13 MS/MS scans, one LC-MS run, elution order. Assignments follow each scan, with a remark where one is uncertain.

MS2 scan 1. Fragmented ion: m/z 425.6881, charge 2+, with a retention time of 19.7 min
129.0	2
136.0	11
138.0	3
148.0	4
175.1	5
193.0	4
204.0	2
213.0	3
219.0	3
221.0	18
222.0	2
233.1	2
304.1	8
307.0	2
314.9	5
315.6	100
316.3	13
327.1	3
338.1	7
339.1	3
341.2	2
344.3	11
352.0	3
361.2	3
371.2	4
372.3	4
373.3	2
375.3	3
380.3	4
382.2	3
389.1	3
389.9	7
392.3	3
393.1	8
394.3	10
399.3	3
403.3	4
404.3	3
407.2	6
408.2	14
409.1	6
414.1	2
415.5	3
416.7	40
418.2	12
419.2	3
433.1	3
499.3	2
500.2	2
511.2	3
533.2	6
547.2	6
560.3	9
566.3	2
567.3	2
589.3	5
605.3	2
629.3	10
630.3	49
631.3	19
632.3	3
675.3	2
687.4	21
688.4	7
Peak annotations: 175.1 is y1 | 193.0 is a2 | 221.0 is b2 | 304.1 is y2 | 315.6 is y5^2+ | 344.3 is y6^2+ | 416.7 is prec-18^2+ | 418.2 is y3 | 419.2 is y3 iso1 | 433.1 is b4 | 533.2 is y4 | 547.2 is b5 | 630.3 is y5 | 631.3 is y5 iso1 | 687.4 is y6 | 688.4 is y6 iso1
Hits:
#1 YGPN(deam)NER (likely, 70%)
#2 YGPNN(deam)ER (long shot, 25%)
The site of the modification is ambiguous.
Taxon: Thermaerobacillus caldiproteolyticus

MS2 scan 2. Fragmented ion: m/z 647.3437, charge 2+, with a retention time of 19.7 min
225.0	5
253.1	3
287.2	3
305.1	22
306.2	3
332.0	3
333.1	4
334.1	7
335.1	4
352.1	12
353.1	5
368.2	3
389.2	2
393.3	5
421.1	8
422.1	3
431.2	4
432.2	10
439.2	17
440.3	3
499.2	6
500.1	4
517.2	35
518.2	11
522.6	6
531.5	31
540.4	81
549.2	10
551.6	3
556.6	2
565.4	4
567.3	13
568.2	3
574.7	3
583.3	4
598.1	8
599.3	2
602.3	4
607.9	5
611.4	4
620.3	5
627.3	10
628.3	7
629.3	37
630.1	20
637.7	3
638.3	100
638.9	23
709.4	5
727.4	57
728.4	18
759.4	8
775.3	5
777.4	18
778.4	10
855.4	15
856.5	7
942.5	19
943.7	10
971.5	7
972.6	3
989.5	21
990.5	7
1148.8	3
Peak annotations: 287.2 is y3-18 | 305.1 is y3 | 334.1 is b3-18 | 352.1 is b3 | 421.1 is b4-18 | 439.2 is b4 | 440.3 is b4 iso1 | 499.2 is y5-18 | 517.2 is y5 | 518.2 is y5 iso1 | 531.5 is y10-18^2+ | 540.4 is y10^2+ | 549.2 is b5-18 | 567.3 is b5 | 568.2 is b5 iso1 | 638.3 is prec-18^2+ | 709.4 is y7-18 | 727.4 is y7 | 728.4 is y7 iso1 | 759.4 is b7-18 | 777.4 is b7 | 778.4 is b7 iso1 | 855.4 is y8 | 942.5 is y9 | 943.7 is y9 iso1 | 971.5 is b9-18 | 972.6 is b9-18 iso1 | 989.5 is b9 | 990.5 is b9 iso1
Hits:
#1 VDHSKPIPN(deam)GTK (near certain, 99%)
Intensity explained: 72%
Bonds covered: 6 of 11
Taxon: Thermaerobacillus caldiproteolyticus

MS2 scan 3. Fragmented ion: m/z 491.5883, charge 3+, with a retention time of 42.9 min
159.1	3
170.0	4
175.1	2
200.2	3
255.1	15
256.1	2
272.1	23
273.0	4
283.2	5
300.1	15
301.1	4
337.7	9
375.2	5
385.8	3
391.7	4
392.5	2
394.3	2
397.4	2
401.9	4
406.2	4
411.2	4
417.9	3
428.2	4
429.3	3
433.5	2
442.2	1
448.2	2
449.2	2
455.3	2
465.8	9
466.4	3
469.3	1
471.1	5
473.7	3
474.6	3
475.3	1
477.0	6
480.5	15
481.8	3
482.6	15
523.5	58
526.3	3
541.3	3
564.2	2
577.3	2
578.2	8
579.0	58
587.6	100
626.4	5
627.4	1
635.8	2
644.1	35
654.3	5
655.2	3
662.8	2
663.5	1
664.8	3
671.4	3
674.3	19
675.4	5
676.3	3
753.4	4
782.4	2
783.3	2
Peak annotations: 272.1 is a2 or b4^2+ | 300.1 is b2 | 337.7 is y6^2+ | 375.2 is y3 | 401.9 is y7^2+ | 428.2 is b3 | 465.8 is y9^2+ | 523.5 is y10^2+ | 526.3 is b4-17 | 577.3 is y5 | 587.6 is y11^2+ | 644.1 is y12^2+ | 671.4 is b6 | 674.3 is y6 | 675.4 is y6 iso1
Hits:
#1 WLQN(deam)GAKPSDTVR (near certain, 99%)
Intensity explained: 55%
Bonds covered: 8 of 12
Taxon: Thermaerobacillus caldiproteolyticus

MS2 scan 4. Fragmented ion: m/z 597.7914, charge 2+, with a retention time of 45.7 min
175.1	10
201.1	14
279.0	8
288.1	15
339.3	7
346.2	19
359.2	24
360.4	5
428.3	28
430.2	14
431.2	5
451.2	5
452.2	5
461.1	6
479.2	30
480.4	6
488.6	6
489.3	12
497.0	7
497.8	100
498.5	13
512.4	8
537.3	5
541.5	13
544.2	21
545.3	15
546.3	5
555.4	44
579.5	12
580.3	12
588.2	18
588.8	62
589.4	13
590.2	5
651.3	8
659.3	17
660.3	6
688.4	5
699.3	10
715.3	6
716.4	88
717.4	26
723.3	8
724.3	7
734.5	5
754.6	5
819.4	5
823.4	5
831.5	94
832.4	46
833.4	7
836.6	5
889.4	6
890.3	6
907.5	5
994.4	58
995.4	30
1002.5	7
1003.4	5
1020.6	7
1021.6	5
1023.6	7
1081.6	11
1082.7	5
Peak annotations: 175.1 is y1 | 201.1 is b2 | 288.1 is y2 | 346.2 is b3-18 | 359.2 is y3 | 360.4 is y3 iso1 | 430.2 is y4 | 431.2 is y4 iso1 | 451.2 is a4 | 461.1 is b4-18 | 479.2 is b4 | 497.8 is y9^2+ | 541.5 is y10^2+ | 544.2 is y5 | 588.8 is prec-18^2+ | 651.3 is b6 | 659.3 is y6 | 660.3 is y6 iso1 | 699.3 is y7-17 | 716.4 is y7 | 717.4 is y7 iso1 | 819.4 is b8-17 | 831.5 is y8 | 832.4 is y8 iso1 | 889.4 is b9-18 | 890.3 is b9-17 | 907.5 is b9 | 994.4 is y9 | 995.4 is y9 iso1 | 1002.5 is b10-18 | 1081.6 is y10 | 1082.7 is y10 iso1
Hits:
#1 LSYDGN(deam)NAAIR (very likely, 85%)
#2 LSYDGNN(deam)AAIR (long shot, 10%)
The site of the modification is ambiguous.
Intensity explained: 72%
Bonds covered: 10 of 10
Taxon: Thermaerobacillus caldiproteolyticus

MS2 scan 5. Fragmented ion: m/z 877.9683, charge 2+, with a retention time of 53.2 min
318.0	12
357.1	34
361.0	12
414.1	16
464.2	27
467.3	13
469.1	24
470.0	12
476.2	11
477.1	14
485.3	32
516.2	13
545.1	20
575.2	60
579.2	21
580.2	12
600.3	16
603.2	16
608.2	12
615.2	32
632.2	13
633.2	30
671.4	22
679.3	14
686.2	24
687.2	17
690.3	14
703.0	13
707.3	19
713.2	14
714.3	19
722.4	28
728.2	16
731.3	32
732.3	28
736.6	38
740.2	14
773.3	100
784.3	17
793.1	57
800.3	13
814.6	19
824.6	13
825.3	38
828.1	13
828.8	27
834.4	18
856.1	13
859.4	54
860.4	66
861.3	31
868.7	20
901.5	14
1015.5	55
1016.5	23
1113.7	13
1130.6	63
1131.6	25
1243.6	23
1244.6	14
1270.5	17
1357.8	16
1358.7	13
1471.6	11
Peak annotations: 357.1 is y3 | 467.3 is y4-18 | 485.3 is y4 | 600.3 is y5 | 608.2 is b6-17 | 671.4 is y6 | 679.3 is y12^2+ | 722.4 is b7-18 | 736.6 is y13^2+ | 793.1 is y14^2+ | 800.3 is y7 | 901.5 is y8 | 1015.5 is y9 | 1016.5 is y9 iso1 | 1130.6 is y10 | 1131.6 is y10 iso1 | 1243.6 is y11 | 1244.6 is y11 iso1 | 1270.5 is b12 | 1471.6 is y13
Hits:
#1 VALNNLN(deam)NTEADKPIK (very likely, 90%)
#2 VALNNLNN(deam)TEADKPIK (long shot, 10%)
The site of the modification is ambiguous.
Intensity explained: 34%
Bonds covered: 12 of 15
Taxon: Thermaerobacillus caldiproteolyticus

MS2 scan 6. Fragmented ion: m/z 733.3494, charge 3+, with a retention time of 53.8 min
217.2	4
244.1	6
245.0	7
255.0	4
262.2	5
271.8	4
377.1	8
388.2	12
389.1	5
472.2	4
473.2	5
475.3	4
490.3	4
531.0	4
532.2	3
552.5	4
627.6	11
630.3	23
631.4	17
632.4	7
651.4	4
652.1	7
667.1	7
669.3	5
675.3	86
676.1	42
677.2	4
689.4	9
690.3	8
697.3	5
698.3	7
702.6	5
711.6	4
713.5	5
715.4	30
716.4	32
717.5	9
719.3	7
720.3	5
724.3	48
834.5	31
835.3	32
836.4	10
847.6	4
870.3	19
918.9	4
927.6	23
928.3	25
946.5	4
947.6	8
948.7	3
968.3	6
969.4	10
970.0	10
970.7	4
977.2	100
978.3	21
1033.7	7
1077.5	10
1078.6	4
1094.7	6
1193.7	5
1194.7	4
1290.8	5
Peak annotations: 217.2 is a2 | 245.0 is b2 | 472.2 is y4 | 627.6 is y11^2+ | 689.4 is y19^3+ | 697.3 is b7-18 | 698.3 is b7-17 | 715.4 is b7 | 834.5 is y15^2+ | 870.3 is y16^2+ | 927.6 is y17^2+ | 928.3 is y8-18 | 946.5 is y8 | 969.4 is b18^2+ | 977.2 is y18^2+ | 1033.7 is y19^2+
Hits:
#1 MIVDAGQEVGNHSYSHPDLK via the M+1 peak (near certain, 99%)
Intensity explained: 36%
Bonds covered: 10 of 19
Taxon: Thermaerobacillus caldiproteolyticus

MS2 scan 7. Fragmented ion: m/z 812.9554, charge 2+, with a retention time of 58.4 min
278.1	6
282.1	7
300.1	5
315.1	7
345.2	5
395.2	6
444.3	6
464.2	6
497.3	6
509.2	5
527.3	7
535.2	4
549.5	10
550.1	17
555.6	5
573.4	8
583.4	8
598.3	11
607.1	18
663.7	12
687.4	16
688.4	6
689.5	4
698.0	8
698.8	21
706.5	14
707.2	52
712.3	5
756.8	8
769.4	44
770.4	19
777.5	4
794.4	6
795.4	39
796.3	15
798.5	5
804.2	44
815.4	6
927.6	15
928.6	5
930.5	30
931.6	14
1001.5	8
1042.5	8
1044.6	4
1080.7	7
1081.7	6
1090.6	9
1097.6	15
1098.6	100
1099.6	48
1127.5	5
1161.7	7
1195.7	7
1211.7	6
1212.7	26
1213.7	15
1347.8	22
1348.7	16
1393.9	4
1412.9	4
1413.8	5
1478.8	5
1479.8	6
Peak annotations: 282.1 is b3-18 | 300.1 is b3 | 345.2 is y3 | 395.2 is b4-18 | 444.3 is y4 | 509.2 is b5-18 | 527.3 is b5 | 550.1 is y10^2+ | 573.4 is y5 | 607.1 is y11^2+ | 663.7 is y12^2+ | 687.4 is y6 | 688.4 is y6 iso1 | 707.2 is y13^2+ | 756.8 is y14^2+ | 798.5 is y7-17 | 804.2 is prec-18^2+ | 815.4 is y7 | 930.5 is y8 | 931.6 is y8 iso1 | 1001.5 is y9 | 1080.7 is y10-18 | 1098.6 is y10 | 1099.6 is y10 iso1 | 1195.7 is y11-17 | 1212.7 is y11 | 1213.7 is y11 iso1 | 1393.9 is b13 | 1412.9 is y13
Hits:
#1 IVSINPAN(deam)KNEVIGR (very likely, 95%)
Intensity explained: 57%
Bonds covered: 13 of 14
Taxon: Thermaerobacillus caldiproteolyticus

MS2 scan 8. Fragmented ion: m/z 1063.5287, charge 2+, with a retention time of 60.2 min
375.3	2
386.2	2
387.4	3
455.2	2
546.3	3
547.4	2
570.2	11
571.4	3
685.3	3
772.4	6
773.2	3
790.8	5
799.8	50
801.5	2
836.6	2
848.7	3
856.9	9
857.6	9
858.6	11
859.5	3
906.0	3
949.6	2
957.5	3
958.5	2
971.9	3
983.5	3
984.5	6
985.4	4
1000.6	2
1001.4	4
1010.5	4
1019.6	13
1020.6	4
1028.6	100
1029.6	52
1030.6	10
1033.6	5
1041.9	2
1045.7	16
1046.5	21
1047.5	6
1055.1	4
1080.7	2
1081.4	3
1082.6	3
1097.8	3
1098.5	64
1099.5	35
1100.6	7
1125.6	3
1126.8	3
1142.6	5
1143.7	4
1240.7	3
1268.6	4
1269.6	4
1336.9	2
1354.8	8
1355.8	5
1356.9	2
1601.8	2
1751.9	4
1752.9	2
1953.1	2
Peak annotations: 375.3 is y3 | 386.2 is a4 | 772.4 is b7 | 773.2 is b7 iso1 | 799.8 is y15^2+ | 856.9 is y16^2+ | 858.6 is y8 | 859.5 is y8 iso1 | 983.5 is b9 | 1010.5 is y10-18 | 1028.6 is y10 | 1029.6 is y10 iso1 | 1081.4 is b10-17 | 1082.6 is b10-17 iso1 | 1098.5 is b10 | 1099.5 is b10 iso1 | 1125.6 is y11-18 | 1126.8 is y11-18 iso1 | 1268.6 is b12 | 1336.9 is y13-18 | 1354.8 is y13 | 1355.8 is y13 iso1 | 1751.9 is b17 | 1752.9 is b17 iso1
Hits:
#1 GQLDDSRPNN(deam)GIPVTGESIR (very likely, 90%)
Intensity explained: 67%
Bonds covered: 7 of 19
Taxon: Thermaerobacillus caldiproteolyticus

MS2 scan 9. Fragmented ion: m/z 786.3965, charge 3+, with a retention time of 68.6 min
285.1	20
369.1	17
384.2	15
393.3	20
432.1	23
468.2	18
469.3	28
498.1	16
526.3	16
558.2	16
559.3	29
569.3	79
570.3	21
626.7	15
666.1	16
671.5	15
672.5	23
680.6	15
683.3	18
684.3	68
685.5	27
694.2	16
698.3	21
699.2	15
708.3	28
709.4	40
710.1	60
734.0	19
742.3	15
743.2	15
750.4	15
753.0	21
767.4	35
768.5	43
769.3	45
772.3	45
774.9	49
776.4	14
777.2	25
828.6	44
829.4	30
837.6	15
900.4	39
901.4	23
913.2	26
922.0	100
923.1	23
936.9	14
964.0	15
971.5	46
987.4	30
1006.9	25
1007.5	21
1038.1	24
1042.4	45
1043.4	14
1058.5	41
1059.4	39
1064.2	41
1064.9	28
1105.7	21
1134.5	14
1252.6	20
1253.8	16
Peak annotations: 285.1 is y5^2+ | 393.3 is y7^2+ | 432.1 is y4 | 498.1 is b5-17 | 569.3 is y5 | 570.3 is y5 iso1 | 626.7 is y12^2+ | 683.3 is b7-18 | 684.3 is y6 | 685.5 is y6 iso1 | 708.3 is y13^2+ | 710.1 is y20^3+ | 753.0 is y21^3+ | 767.4 is y7-18 | 772.3 is y14^2+ | 828.6 is b16-18^2+ or y15^2+ | 837.6 is b16^2+ | 900.4 is y8 | 901.4 is y8 iso1 | 922.0 is y17^2+ | 971.5 is y9 | 1006.9 is y19^2+ | 1042.4 is y10 | 1043.4 is y10 iso1 | 1064.2 is y20^2+ | 1252.6 is y12
Hits:
#1 TENGLGEIKYPLAADTN(deam)HAVSR (near certain, 98%)
Intensity explained: 51%
Bonds covered: 14 of 21
Taxon: Thermaerobacillus caldiproteolyticus

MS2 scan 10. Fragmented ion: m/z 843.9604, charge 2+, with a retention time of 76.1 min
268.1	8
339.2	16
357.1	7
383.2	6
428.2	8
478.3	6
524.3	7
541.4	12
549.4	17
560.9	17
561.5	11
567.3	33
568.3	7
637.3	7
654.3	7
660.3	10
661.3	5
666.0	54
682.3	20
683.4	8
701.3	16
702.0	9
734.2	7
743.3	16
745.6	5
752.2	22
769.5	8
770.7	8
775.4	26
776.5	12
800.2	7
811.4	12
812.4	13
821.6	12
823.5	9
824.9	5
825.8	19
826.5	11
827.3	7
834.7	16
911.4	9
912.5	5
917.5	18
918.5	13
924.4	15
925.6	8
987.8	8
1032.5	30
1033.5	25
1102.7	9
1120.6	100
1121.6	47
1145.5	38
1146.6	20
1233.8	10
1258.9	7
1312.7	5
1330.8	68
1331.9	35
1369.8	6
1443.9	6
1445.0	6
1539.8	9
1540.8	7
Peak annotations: 268.1 is b3-18 | 339.2 is b4-18 | 357.1 is b4 | 549.4 is b6-18 | 560.9 is y10^2+ | 567.3 is y5 | 568.3 is y5 iso1 | 666.0 is y12^2+ | 682.3 is y6 | 683.4 is y6 iso1 | 701.3 is y13^2+ | 752.2 is y14^2+ | 811.4 is y7 | 924.4 is y8 | 925.6 is y8 iso1 | 1120.6 is y10 | 1121.6 is y10 iso1 | 1233.8 is y11 | 1312.7 is y12-18 | 1330.8 is y12 | 1331.9 is y12 iso1 | 1443.9 is b14 | 1445.0 is b14 iso1 | 1540.8 is b15
Hits:
#1 LATAPLPVLEN(deam)GEHPK (long shot, 35%)

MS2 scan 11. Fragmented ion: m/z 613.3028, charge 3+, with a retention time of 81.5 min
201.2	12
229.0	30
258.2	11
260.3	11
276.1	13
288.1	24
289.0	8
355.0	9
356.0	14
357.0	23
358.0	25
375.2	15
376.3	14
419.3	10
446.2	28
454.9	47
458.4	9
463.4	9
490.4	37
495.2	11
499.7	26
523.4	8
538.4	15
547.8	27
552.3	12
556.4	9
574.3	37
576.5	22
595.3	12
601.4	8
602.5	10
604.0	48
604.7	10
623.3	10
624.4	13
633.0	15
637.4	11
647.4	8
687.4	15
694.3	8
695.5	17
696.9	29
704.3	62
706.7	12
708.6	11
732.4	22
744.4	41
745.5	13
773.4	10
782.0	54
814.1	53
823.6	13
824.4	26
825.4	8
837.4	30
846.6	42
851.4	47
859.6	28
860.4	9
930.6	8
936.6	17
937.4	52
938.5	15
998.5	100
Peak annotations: 258.2 is y2-18 | 276.1 is y2 | 375.2 is y3 | 419.3 is b8^2+ | 446.2 is y4 | 454.9 is b9^2+ | 490.4 is b10^2+ | 547.8 is b11^2+ | 574.3 is y5 | 576.5 is b12^2+ | 601.4 is y12^2+ | 633.0 is b13^2+ | 637.4 is b6 | 687.4 is y6 | 696.9 is b14^2+ | 732.4 is b15^2+ | 744.4 is y7 | 745.5 is y7 iso1 | 782.0 is b16^2+ | 837.4 is b8 | 846.6 is b17^2+ | 930.6 is y9
Hits:
#1 N(deam)GHEVVAEAADGLQAVEK (very likely, 90%)
Intensity explained: 38%
Bonds covered: 11 of 17
Taxon: Thermaerobacillus caldiproteolyticus

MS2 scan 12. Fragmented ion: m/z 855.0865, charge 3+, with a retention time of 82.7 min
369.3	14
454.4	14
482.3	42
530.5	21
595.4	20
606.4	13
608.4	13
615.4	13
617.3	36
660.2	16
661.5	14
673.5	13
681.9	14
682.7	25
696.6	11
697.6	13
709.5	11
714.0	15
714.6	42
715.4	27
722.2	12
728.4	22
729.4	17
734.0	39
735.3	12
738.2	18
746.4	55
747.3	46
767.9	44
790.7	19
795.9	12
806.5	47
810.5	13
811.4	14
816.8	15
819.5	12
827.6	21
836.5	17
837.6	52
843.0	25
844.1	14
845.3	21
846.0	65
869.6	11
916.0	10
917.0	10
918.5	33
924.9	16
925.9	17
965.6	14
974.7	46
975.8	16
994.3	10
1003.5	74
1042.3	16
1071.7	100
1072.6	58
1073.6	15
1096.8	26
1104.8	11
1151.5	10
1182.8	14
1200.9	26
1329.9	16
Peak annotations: 530.5 is a5 or b15^3+ | 615.4 is b6 | 681.9 is b13^2+ | 714.6 is y6 | 728.4 is b7 | 734.0 is y12^2+ or y20^3+ | 746.4 is b14^2+ | 790.7 is y13^2+ | 806.5 is b22^3+ | 816.8 is y22^3+ | 827.6 is y7 | 965.6 is b10-18 or y17-18^2+ | 974.7 is y8 | 975.8 is y8 iso1 | 1003.5 is y18^2+ | 1042.3 is b19^2+ | 1071.7 is y9 or y19^2+ | 1096.8 is b11 | 1182.8 is y10-18 | 1200.9 is y10 | 1329.9 is y11
Hits:
#1 DFTGHGIGPTIHEEPFIPHFGEK via the M+1 peak (near certain, 99%)
Intensity explained: 42%
Bonds covered: 14 of 22
Taxon: Thermaerobacillus caldiproteolyticus

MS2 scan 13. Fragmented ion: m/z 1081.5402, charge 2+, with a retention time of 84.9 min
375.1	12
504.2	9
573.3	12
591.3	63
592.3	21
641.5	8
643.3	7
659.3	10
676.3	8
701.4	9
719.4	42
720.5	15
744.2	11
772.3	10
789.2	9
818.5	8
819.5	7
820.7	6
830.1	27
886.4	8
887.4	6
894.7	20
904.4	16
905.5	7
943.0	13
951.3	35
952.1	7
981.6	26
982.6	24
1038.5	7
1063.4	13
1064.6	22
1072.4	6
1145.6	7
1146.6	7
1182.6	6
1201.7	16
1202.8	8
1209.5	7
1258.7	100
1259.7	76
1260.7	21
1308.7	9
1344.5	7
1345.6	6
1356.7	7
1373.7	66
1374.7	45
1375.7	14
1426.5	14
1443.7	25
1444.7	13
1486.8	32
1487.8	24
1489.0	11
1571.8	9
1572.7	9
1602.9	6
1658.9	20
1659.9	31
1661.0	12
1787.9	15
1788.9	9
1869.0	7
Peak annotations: 375.1 is b3 | 504.2 is b4 | 573.3 is y5-18 or y9^2+ | 591.3 is y5 | 592.3 is y5 iso1 | 659.3 is b6-17 | 676.3 is b6 | 701.4 is y6-18 | 719.4 is y6 | 720.5 is y6 iso1 | 744.2 is y13^2+ | 772.3 is b7-17 | 818.5 is y7 | 830.1 is y15^2+ | 886.4 is b8-18 | 894.7 is y16^2+ | 904.4 is b8 | 905.5 is b8 iso1 | 951.3 is y17^2+ | 981.6 is y8 | 1072.4 is prec-18^2+ | 1201.7 is y10 | 1202.8 is y10 iso1 | 1258.7 is y11 | 1259.7 is y11 iso1 | 1344.5 is b12 | 1345.6 is b12 iso1 | 1356.7 is y12-17 | 1373.7 is y12 | 1374.7 is y12 iso1 | 1426.5 is b13-17 | 1443.7 is b13 | 1444.7 is b13 iso1 | 1486.8 is y13 | 1487.8 is y13 iso1 | 1571.8 is b14 | 1572.7 is b14 iso1 | 1658.9 is y15 | 1787.9 is y16 | 1788.9 is y16 iso1 | 1869.0 is b17
Hits:
#1 NFLEGDLN(deam)GGYYVKPTVFK (near certain, 99%)
Intensity explained: 77%
Bonds covered: 12 of 18
Taxon: Thermaerobacillus caldiproteolyticus

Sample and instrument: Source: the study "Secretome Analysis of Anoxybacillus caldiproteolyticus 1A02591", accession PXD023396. Sample organism: Thermaerobacillus caldiproteolyticus. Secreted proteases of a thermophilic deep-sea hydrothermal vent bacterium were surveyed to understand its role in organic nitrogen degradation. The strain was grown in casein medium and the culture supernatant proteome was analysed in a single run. Sample conditions: strain: 1A02591; material: culture supernatant (secretome); medium: casein medium (0.3% casein, 0.2% yeast extract, artificial seawater, pH 7.5); time: 12 h growth at 55°C; extract: TCA/acetone precipitated proteins, trypsin digest; genome: JAEILW000000000. Digested with trypsin. The instrument in this experiment was LTQ Orbitrap Elite; ions were fragmented by CID. Fragments were measured at unit resolution, so match them within 0.5 m/z.